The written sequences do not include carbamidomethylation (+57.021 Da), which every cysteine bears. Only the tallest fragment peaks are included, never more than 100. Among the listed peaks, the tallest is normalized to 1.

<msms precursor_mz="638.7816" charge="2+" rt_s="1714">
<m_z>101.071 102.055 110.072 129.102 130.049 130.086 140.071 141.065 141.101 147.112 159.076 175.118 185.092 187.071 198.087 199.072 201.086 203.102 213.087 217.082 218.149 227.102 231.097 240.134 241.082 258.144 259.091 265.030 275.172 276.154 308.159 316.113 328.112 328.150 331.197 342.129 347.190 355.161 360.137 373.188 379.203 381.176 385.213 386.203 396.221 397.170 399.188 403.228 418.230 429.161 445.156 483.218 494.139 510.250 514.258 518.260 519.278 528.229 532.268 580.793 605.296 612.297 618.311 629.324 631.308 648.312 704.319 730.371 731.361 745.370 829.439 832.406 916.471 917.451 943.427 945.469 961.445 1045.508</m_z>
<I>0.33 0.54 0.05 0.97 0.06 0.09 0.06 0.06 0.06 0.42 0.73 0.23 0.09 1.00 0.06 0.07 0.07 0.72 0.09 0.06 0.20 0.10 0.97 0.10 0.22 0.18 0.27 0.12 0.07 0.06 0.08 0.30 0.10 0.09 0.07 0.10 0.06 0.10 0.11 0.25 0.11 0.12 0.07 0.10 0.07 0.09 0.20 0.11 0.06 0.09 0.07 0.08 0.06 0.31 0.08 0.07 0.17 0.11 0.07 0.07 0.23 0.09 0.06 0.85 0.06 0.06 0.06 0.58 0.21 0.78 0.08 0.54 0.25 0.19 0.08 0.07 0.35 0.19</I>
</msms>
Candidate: DAEESPETAEAK, confident
PTMs: none; Monoisotopic mass: 1275.5467 Da; Cleavages seen: 10 of 11; Precursor neutral mass: 1275.549 Da
Annotated peaks: 147.112 y1; 218.149 y2; 347.190 y3; 418.230 y4; 519.278 y5; 648.312 y6; 745.370 y7; 373.188 y7^2; 832.406 y8; 961.445 y9; 187.071 b2; 316.113 b3; 445.156 b4; 129.102 y1-H2O; 130.086 y1-NH3; 943.427 y9-H2O; 159.076 a2; 328.150 int PET; 399.188 int PETA; 528.229 int PETAE; 102.055 imm E

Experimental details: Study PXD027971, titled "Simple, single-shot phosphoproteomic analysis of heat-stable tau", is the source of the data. The study covers Macaca mulatta and Rattus norvegicus. Sample details: material: dorsolateral prefrontal cortex; time: 15.5 years of age; age group: young; extract: heat-stable fraction, total lysate (unenriched). The proteins underwent trypsin digestion. Data were collected on Q Exactive.